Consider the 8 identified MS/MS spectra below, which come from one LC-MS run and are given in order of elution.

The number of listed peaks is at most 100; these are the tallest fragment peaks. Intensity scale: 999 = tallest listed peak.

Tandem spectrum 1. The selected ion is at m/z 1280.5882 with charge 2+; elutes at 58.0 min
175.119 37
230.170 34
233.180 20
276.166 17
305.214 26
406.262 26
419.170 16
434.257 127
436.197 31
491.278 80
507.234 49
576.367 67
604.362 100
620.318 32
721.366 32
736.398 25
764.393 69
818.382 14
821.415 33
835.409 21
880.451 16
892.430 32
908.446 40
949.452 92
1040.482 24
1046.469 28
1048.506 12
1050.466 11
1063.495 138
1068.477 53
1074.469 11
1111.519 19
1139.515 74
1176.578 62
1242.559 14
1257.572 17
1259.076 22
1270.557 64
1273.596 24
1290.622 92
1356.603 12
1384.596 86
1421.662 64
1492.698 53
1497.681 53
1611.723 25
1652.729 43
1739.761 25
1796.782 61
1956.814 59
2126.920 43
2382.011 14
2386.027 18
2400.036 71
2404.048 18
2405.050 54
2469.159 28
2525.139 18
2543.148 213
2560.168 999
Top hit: [TMTpro]-EGIC[Carbamidomethyl]GSC[Carbamidomethyl]AMNINGGNTLAC[Carbamidomethyl]TR, probability 0.99
Annotated peaks: y_1 (175.119), y_2 (276.166), y_3 (436.197), y_4 (507.234), y_5 (620.318), y_6 (721.366), y_7 (835.409), y_8 (892.430), y_9 (949.452), y_10 (1063.495), y_11 (1176.578), y_12 (1290.622), y_13 (1421.662), y_14 (1492.698), y_15 (1652.729), y_16 (1739.761), y_17 (1796.782), y_18 (1956.814), y_20 (2126.920), b_1 (434.257), b_2 (491.278), b_3 (604.362), b_4 (764.393), b_5 (821.415), b_6 (908.446), b_7 (1068.477), b_8 (1139.515), b_9 (1270.557), b_10 (1384.596), b_11 (1497.681), b_12 (1611.723), y_3-NH3 (419.170), y_7-NH3 (818.382), y_10-NH3 (1046.469), y_12-NH3 (1273.596), b_7-H2O (1050.466), a_1 (406.262), a_3 (576.367), a_4 (736.398), a_6 (880.451), a_7 (1040.482), a_8 (1111.519), a_9 (1242.559), a_10 (1356.603), precursor (2560.168), cleaved tag (305.214)

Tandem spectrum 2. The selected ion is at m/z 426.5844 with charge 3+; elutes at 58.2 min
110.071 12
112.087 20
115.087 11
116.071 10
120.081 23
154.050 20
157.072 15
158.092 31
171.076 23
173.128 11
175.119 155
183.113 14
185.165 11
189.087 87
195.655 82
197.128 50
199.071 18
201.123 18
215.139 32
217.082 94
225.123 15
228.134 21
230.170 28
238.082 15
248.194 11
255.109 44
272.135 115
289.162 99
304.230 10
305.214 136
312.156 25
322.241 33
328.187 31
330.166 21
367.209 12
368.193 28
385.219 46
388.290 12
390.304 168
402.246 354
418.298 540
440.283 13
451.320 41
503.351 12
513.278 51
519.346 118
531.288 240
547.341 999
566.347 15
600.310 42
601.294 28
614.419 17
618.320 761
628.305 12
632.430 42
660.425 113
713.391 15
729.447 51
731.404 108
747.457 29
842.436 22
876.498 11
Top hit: [TMTpro]-IEISELNR, probability 0.99
Annotated peaks: y_1 (175.119), y_2 (289.162), y_3 (402.246), y_4 (531.288), y_5 (618.320), y_6 (731.404), b_1 (418.298), b_2 (547.341), b_3 (660.425), b_4 (747.457), b_5 (876.498), y_1-NH3 (158.092), y_2-NH3 (272.135), y_3-NH3 (385.219), y_4-H2O (513.278), y_5-H2O (600.310), y_5-NH3 (601.294), y_6-H2O (713.391), y_7-H2O (842.436), b_4-H2O (729.447), a_1 (390.304), a_2 (519.346), a_3 (632.430), int IS-CO (173.128), int IS-H2O (183.113), int SE-CO (189.087), int SE-H2O (199.071), int IS (201.123), int SE (217.082), int LN (228.134), int EIS-H2O (312.156), int EIS (330.166), imm R-NH3 (112.087), cleaved tag (305.214)

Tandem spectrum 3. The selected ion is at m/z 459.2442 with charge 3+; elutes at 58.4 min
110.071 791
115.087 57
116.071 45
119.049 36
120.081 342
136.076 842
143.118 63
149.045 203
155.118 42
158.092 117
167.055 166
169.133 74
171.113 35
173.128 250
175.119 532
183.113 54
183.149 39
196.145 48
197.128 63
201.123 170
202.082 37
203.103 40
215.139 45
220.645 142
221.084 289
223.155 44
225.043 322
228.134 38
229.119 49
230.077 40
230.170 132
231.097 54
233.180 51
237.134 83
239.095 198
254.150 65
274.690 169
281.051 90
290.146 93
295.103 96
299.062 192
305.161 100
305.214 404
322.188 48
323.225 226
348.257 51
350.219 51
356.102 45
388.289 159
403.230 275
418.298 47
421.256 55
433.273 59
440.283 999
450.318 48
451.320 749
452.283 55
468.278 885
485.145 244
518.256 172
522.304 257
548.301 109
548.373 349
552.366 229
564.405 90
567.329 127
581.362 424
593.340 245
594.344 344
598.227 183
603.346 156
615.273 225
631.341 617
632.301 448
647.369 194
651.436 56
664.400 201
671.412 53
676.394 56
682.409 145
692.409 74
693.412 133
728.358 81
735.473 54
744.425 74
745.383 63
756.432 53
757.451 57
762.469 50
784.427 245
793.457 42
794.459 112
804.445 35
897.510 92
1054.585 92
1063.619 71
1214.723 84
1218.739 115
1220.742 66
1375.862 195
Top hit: [TMTpro]-YYLNDLDR, probability 0.99
Annotated peaks: y_1 (175.119), y_2 (290.146), y_3 (403.230), y_4 (518.256), y_5 (632.301), y_6 (745.383), b_1 (468.278), b_2 (631.341), b_3 (744.425), y_1-NH3 (158.092), y_5-NH3 (615.273), y_6-NH3 (728.358), a_1 (440.283), a_2 (603.346), imm Y (136.076), cleaved tag (305.214)

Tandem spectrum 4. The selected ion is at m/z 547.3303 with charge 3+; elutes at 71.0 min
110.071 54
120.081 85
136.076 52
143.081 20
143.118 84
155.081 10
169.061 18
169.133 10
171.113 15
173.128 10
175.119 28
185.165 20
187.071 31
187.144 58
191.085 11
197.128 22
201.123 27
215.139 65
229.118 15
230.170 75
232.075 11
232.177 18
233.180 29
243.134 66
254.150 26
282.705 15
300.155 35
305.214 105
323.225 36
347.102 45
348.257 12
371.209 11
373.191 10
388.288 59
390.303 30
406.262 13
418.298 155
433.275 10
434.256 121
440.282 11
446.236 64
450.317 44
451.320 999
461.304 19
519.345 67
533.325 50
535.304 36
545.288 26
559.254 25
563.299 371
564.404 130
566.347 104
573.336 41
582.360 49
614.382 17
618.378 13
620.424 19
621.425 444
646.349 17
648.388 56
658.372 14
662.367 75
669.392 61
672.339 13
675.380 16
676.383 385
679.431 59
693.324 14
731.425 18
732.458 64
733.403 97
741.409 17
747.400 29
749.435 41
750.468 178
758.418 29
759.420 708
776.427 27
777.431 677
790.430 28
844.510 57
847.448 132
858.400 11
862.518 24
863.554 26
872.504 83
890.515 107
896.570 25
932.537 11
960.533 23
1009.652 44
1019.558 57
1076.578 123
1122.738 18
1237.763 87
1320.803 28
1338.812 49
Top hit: [TMTpro]-EELTLEGIK[TMTpro], probability 0.99
Annotated peaks: y_1 (451.320), y_2 (564.404), y_2 2+ (282.705), y_3 (621.425), y_4 (750.468), y_5 (863.554), b_1 (434.256), b_2 (563.299), b_3 (676.383), b_4 (777.431), b_5 (890.515), b_6 (1019.558), b_7 (1076.578), y_4-H2O (732.458), b_2-H2O (545.288), b_3-H2O (658.372), b_4-H2O (759.420), b_5-H2O (872.504), a_1 (406.262), a_2 (535.304), a_3 (648.388), a_4 (749.435), a_5 (862.518), int GI-CO (143.118), int EG-H2O (169.061), int GI (171.113), int EG (187.071), int LT-CO (187.144), int LT-H2O (197.128), int LT (215.139), int EL (243.134), int LEG (300.155), cleaved tag (305.214)

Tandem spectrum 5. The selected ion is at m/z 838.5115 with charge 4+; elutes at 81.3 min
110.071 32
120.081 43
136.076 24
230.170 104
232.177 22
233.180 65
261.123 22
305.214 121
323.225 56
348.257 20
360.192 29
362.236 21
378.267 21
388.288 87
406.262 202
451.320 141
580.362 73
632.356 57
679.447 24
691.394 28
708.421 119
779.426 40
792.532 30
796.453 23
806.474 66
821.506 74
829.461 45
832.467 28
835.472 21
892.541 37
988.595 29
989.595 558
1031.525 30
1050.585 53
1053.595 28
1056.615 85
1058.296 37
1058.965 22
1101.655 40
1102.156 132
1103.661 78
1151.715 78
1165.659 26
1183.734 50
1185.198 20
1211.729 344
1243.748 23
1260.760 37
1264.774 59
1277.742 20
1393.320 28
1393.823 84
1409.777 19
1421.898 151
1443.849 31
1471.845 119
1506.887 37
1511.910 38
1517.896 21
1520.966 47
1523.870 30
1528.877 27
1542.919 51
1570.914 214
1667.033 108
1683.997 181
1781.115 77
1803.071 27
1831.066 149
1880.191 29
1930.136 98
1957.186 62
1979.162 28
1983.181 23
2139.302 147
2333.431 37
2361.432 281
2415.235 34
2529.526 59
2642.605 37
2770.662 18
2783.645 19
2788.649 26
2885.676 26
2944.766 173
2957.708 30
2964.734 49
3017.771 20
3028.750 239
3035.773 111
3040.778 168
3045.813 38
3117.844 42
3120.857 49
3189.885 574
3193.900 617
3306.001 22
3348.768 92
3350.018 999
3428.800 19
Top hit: [TMTpro]-TPEFK[TMTpro]PYVIFVK[TMTpro]PAIQEK[TMTpro], probability 0.99
Annotated peaks: y_1 (451.320), y_2 (580.362), y_3 (708.421), y_4 (821.506), y_5 (892.541), y_6 (989.595), y_7 (1421.898), y_8 (1520.966), y_10 (1781.115), y_11 (1880.191), b_1 (406.262), b_3 (632.356), b_4 (779.426), b_5 (1211.729), b_7 (1471.845), b_8 (1570.914), b_9 (1683.997), b_10 (1831.066), b_11 (1930.136), y_3-NH3 (691.394), a_1 (378.267), a_5 (1183.734), a_7 (1443.849), a_8 (1542.919), a_10 (1803.071), int PYV (360.192), int FVK[TMTpro] (679.447), int IFVK[TMTpro] (792.532), int PEFK[TMTpro] (806.474), imm F (120.081), imm Y (136.076), cleaved tag (305.214)

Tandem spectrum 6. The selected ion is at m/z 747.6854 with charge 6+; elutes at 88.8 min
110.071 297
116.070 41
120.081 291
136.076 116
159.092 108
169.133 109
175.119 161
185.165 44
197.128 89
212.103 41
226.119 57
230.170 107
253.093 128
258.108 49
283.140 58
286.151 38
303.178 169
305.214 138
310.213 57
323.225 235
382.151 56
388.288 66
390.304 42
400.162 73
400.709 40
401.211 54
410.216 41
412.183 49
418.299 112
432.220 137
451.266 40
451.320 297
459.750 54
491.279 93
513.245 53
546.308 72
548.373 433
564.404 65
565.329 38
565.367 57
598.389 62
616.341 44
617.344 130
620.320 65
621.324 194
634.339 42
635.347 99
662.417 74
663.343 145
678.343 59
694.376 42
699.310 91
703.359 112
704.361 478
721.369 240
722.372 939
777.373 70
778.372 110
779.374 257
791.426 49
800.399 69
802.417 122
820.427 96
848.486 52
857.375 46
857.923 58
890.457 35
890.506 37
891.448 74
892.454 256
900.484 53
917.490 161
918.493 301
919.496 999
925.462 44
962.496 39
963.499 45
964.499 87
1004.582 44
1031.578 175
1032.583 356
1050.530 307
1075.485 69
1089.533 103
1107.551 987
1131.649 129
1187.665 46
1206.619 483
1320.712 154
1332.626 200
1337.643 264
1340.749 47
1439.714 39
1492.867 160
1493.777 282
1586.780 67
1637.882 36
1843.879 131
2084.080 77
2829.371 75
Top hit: [TMTpro]-HDFIGEFTSTFQEMQEGTANPGQEMQWDC[Carbamidomethyl]INPK[TMTpro], probability 0.90
Annotated peaks: y_1 (451.320), y_2 (548.373), y_3 (662.417), b_10 (1439.714), b_11 (1586.780), b_12 2+ (857.923), b_13 (1843.879), imm H (110.071), imm F (120.081), imm W (159.092), cleaved tag (305.214)

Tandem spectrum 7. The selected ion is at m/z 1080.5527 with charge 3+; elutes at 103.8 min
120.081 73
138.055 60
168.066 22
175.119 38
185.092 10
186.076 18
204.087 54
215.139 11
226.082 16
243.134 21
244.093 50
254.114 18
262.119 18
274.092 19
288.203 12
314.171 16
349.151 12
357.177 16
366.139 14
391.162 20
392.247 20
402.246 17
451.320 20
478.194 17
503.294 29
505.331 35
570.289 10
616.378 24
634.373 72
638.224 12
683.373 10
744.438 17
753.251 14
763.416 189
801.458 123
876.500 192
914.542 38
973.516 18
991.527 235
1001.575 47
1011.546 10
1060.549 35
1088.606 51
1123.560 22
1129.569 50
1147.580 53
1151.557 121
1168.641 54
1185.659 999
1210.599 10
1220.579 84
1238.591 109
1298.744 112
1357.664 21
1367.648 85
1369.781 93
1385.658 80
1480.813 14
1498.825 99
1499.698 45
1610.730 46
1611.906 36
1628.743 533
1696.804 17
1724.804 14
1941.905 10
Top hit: [TMTpro]-SIEELDC[Carbamidomethyl]SFNEIEALPSSIGQLTNIR, probability 0.99
Annotated peaks: y_1 (175.119), y_2 (288.203), y_3 (402.246), y_4 (503.294), y_5 (616.378), y_6 (744.438), y_7 (801.458), y_8 (914.542), y_9 (1001.575), y_10 (1088.606), y_11 (1185.659), y_12 (1298.744), y_13 (1369.781), y_14 (1498.825), y_15 (1611.906), b_1 (392.247), b_2 (505.331), b_3 (634.373), b_4 (763.416), b_5 (876.500), b_6 (991.527), b_7 (1151.557), b_8 (1238.591), b_9 (1385.658), b_10 (1499.698), b_11 (1628.743), b_14 (1941.905), y_11-NH3 (1168.641), y_14-H2O (1480.813), b_6-H2O (973.516), b_8-H2O (1220.579), b_9-H2O (1367.648), b_11-H2O (1610.730), b_12-NH3 (1724.804), a_7 (1123.560), a_8 (1210.599), a_9 (1357.664), int PS (185.092), int LT (215.139), int NE-H2O (226.082), int IE (243.134), int NE (244.093), int FN (262.119), int IEA (314.171), int SFN (349.151), int NEI (357.177), int FNE (391.162), int SFNE (478.194), int PSSIGQ (570.289), imm F (120.081)

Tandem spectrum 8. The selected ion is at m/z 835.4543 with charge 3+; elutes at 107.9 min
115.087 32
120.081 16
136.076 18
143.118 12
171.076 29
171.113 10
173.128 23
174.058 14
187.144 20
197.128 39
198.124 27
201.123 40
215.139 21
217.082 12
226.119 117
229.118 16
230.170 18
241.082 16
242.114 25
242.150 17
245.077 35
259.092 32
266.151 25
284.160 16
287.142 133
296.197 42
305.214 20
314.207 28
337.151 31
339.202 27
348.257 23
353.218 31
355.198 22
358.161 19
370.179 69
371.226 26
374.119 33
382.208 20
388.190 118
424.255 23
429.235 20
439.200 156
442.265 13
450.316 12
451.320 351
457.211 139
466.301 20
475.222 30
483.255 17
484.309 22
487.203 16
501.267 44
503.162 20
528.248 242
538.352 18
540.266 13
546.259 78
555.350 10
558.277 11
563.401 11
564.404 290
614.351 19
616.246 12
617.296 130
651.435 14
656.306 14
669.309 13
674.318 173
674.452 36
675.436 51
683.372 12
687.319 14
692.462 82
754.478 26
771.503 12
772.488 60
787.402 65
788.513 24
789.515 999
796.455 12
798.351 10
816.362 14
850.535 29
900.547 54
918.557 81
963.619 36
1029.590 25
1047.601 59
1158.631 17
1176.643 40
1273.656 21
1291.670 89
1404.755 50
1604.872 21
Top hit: [Acetyl]-MITSAAGIISLLDEEEPQLK[TMTpro], probability 0.99
Annotated peaks: y_1 (451.320), y_2 (564.404), y_3 (692.462), y_4 (789.515), y_5 (918.557), y_6 (1047.601), y_7 (1176.643), y_8 (1291.670), y_9 (1404.755), y_11 (1604.872), b_1 (174.058), b_2 (287.142), b_3 (388.190), b_4 (475.222), b_5 (546.259), b_6 (617.296), b_7 (674.318), b_8 (787.402), y_3-H2O (674.452), y_3-NH3 (675.436), y_4-H2O (771.503), y_4-NH3 (772.488), y_5-H2O (900.547), y_6-H2O (1029.590), y_7-H2O (1158.631), y_8-H2O (1273.656), b_3-H2O (370.179), b_4-H2O (457.211), b_5-H2O (528.248), b_7-H2O (656.306), int GI-CO (143.118), int GI (171.113), int IS-CO (173.128), int IT-CO (187.144), int IT-H2O (197.128), int PQ-CO (198.124), int IS (201.123), int IT (215.139), int DE-CO (217.082), int PQ (226.119), int LD (229.118), int EE-H2O (241.082), int QL (242.150), int DE (245.077), int EE (259.092), int IIS-H2O (296.197), int IIS (314.207), int PQL (339.202), int LDE (358.161), int GIIS (371.226), int DEE (374.119), int SLLD (429.235), int LDEE (487.203), int DEEE (503.162), cleaved tag (305.214)

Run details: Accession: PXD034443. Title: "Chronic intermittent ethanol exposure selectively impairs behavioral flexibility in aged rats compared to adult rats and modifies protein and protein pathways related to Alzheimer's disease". The sample comes from Rattus norvegicus. Recorded for this sample: material: hippocampus; time: young adult (8 weeks old at start); tmt mix: ethanol gavage and water gavage rats; fraction: 22. Protease: trypsin. For these measurements the instrument was Q Exactive HF.